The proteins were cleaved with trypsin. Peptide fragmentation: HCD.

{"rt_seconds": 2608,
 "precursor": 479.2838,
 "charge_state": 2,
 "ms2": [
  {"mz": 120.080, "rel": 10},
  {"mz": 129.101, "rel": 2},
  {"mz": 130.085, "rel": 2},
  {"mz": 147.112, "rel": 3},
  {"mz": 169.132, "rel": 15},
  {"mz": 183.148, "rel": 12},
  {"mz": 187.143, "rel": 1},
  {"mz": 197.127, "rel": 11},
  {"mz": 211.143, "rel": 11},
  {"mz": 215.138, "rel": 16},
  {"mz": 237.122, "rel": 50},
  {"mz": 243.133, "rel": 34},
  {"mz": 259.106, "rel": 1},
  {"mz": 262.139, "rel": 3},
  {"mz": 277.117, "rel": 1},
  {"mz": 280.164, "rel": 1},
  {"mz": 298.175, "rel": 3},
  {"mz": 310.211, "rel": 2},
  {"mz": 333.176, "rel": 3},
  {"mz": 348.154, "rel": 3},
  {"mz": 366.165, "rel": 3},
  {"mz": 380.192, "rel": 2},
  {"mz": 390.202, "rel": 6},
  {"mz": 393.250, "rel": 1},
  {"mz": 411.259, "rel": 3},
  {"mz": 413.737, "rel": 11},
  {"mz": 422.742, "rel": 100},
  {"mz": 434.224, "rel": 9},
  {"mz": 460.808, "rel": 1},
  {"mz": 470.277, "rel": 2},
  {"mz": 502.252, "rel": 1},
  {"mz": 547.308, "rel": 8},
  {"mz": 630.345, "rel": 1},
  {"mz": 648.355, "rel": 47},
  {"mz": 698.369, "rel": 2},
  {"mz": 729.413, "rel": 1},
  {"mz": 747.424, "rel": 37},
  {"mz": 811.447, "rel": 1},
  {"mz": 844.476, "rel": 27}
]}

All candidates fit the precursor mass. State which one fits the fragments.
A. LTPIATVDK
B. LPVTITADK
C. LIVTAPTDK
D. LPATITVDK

Option B.

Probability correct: 99%
Assignments: y1 (147.112), y2 (262.139), y3 (333.176), y4 (434.224), y5 (547.308), y6 (648.355), y7 (747.424), y8 (844.476), y8++ (422.742), b2 (211.143), b3 (310.211), b4 (411.259), b8 (811.447), y1-H2O (129.101), y1-NH3 (130.085), y6-H2O (630.345), y7-H2O (729.413), y8-H2O++ (413.737), b4-H2O (393.250), a2 (183.148), precursor-H2O++ (470.277), internal-PV-CO (169.132), internal-TI-CO (187.143), internal-PV (197.127), internal-TI (215.138), internal-PVT-H2O (280.164), internal-PVT (298.175)